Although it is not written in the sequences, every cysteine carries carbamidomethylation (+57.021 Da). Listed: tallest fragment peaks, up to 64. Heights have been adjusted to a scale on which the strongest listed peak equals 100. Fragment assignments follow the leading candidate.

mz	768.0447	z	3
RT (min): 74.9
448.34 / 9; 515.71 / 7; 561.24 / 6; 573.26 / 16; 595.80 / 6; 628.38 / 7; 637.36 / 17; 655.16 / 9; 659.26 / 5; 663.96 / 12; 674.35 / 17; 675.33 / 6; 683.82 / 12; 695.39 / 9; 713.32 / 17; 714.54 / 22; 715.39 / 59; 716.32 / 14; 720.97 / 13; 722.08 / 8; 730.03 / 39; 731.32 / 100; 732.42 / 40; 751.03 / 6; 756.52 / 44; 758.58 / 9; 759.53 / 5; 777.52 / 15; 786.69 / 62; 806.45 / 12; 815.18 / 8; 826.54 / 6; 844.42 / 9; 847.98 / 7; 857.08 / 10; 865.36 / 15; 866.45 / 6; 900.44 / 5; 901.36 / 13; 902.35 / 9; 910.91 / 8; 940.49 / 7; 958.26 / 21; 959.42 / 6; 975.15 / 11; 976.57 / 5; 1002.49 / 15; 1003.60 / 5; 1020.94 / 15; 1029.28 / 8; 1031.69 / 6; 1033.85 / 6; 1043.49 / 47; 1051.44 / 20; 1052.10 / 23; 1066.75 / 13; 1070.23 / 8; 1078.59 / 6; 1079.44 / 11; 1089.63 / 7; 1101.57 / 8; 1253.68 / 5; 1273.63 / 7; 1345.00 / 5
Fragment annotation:
y5	573.26
y6	674.35
y7	731.32
y8	844.42
y9	958.26
y20^2+	1051.44
b6	561.24
b10	1089.63
b12	1273.63
b12^2+	637.36
b14^2+	730.03
b15^2+	786.69
b16^2+	815.18
b17^2+	865.36
b21^2+	1078.59
y7-H2O	713.32
y8-H2O	826.54
y9-H2O	940.49
b12-H2O^2+	628.38
b13-H2O^2+	663.96
b14-H2O^2+	720.97
b15-H2O^2+	777.52
y6 13C	675.33
y7 13C	732.42
y9 13C	959.42
Sequences that fit:
  TVTSDGYHVELAANIGTPDDVK (0.99)
Modifications: none
Formula: C99H156N26O37
Calculated monoisotopic mass: 2301.1125 Da
Precursor error: -0.1 ppm
Share of listed intensity explained: 50%
Backbone bonds with an ion: 10 of 21
From protein: Phosphoenolpyruvate-protein phosphotransferase (HNR31_000980, A0A7W0BY37)
Taxon: Thermaerobacillus caldiproteolyticus
Measured neutral mass: 2301.112 Da
Order not fixed by the main ion series: T1-V2, T3-G6, Y7-E10, L11-A12, P18-V21

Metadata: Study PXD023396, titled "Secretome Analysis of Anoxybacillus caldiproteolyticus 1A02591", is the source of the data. Species sampled: Thermaerobacillus caldiproteolyticus. Culture supernatant after 12 h at 55°C in casein medium; proteins precipitated with TCA/acetone, denatured in guanidine-HCl, reduced, alkylated, trypsin digested, ZipTip C18 desalted; LC-MS/MS on LTQ Orbitrap Elite. Sample details: strain: 1A02591; material: culture supernatant (secretome); medium: casein medium (0.3% casein, 0.2% yeast extract, artificial seawater, pH 7.5); time: 12 h growth at 55°C; extract: TCA/acetone precipitated proteins, trypsin digest; genome: JAEILW000000000. Proteolysis was carried out with trypsin. Fragment spectra were generated by CID and measured on LTQ Orbitrap Elite. Expect fragment mass errors of up to 0.5 m/z.